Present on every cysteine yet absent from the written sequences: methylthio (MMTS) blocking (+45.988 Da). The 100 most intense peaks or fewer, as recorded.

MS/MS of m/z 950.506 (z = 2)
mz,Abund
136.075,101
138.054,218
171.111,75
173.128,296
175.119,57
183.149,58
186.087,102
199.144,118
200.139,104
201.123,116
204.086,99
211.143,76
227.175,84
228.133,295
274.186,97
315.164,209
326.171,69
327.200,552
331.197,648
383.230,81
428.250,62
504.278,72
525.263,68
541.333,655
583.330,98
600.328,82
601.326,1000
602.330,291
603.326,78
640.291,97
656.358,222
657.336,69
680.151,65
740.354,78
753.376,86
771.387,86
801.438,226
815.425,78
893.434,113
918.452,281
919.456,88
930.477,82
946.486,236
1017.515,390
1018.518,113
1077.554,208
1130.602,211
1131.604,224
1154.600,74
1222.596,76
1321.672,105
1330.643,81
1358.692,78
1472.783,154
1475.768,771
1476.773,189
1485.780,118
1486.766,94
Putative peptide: SLNLNDLLVFDDPLPSK
Reliability: 0.99
Elemental formula: C86H138N20O28 | Calculated mass: 1898.9989 Da | Matched intensity: 37% | Bond coverage: 10 of 16 | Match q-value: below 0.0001 | From protein: Probable serine/threonine-protein kinase HSL1 (HSL1, P34244) | Protein positions: 685-701 | Species: Saccharomyces cerevisiae | Order taken from the database: S1-L2, N5-L7, P13-L14, P15-K17
Explained peaks: 173.128 (a2) | 201.123 (b2) | 315.164 (b3) | 326.171 (int. DPL) | 331.197 (y3) | 428.250 (b4) | 525.263 (b5-NH3) | 541.333 (y5) | 640.291 (b6-NH3) | 656.358 (y6) | 753.376 (b7-NH3) | 771.387 (y7) | 918.452 (y8) | 919.456 (y8 isotope) | 1017.515 (y9) | 1018.518 (y9 isotope) | 1130.602 (y10) | 1131.604 (y10 isotope)

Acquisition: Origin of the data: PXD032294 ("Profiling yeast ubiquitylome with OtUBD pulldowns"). The sample material stems from Saccharomyces cerevisiae. The protease here was trypsin. Acquisition instrument: Q Exactive.